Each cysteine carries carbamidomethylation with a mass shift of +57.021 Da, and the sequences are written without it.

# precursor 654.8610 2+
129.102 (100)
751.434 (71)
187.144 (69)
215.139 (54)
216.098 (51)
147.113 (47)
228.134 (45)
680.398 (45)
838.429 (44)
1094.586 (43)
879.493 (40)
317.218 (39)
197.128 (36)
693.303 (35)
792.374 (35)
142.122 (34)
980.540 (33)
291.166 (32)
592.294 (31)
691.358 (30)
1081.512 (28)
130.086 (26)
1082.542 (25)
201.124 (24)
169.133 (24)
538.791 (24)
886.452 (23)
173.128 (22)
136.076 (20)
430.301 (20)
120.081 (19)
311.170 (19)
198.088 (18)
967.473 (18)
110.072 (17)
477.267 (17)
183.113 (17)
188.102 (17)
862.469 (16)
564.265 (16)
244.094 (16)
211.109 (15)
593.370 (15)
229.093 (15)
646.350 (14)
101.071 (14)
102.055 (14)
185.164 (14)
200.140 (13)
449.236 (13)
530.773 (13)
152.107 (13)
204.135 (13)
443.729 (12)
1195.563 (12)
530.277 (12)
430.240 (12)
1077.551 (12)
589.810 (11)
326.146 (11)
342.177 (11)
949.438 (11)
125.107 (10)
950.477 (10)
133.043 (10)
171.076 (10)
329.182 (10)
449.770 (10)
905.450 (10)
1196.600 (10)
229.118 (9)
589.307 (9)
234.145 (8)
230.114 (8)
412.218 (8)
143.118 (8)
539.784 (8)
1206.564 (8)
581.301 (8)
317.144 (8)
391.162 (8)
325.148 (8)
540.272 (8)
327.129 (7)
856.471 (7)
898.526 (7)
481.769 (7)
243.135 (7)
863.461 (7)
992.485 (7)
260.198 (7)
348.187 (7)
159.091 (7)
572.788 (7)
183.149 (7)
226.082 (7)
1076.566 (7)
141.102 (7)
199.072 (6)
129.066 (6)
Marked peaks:
147.11: y1
260.20: y2
317.22: y3
430.30: y4
593.37: y5
680.40: y6
751.43: y7
879.49: y8
980.54: y9
1094.59: y10
215.14: b2
329.18: b3
129.10: y1-H2O
130.09: y1-NH3
862.47: y8-NH3
481.77: y9-H2O²⁺
1076.57: y10-H2O
1077.55: y10-NH3
538.79: y10-H2O²⁺
589.81: y11-NH3²⁺
197.13: b2-H2O
311.17: b3-H2O
412.22: b4-H2O
540.27: b5-H2O
187.14: a2
646.35: precursor-NH3²⁺
317.14: internal-TNT
101.07: Q immonium
136.08: Y immonium
Matches:
1) LTNTQASYLGIK, near certain, 99%
Elemental formula: C58H97N15O19
Calculated monoisotopic mass: 1307.7085 Da
Matched intensity: 43%
Bonds covered: 10 of 11
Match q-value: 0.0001
Residues the ladder does not order: L1-T2

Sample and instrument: Organism(s): Nematostella vectensis. For digestion, trypsin was used. The mass spectrometer used was Q Exactive, with HCD as the fragmentation method.